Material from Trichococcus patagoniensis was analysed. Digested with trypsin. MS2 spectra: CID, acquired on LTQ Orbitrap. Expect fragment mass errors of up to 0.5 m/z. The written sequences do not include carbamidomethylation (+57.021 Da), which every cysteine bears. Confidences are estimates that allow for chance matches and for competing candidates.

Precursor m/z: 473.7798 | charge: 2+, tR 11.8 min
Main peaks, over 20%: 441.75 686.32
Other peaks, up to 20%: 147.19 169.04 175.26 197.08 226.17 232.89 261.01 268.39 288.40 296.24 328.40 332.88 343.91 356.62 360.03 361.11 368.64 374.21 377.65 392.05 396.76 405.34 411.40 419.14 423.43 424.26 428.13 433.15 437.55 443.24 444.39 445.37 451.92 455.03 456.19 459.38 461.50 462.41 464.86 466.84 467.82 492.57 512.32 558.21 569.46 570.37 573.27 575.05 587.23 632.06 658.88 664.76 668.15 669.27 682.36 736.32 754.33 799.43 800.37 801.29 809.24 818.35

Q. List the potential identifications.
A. M[Oxidation]IVGRLNK
Match probability: 0.98
Next best: n/a

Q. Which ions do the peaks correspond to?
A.
232.89,a2
261.01,y2 or b2
360.03,b3
361.11,b3 13C
374.21,y3
464.86,precursor-H2O++
512.32,y4-H2O
570.37,y5-NH3
587.23,y5
686.32,y6
799.43,y7
800.37,b7
801.29,b7 13C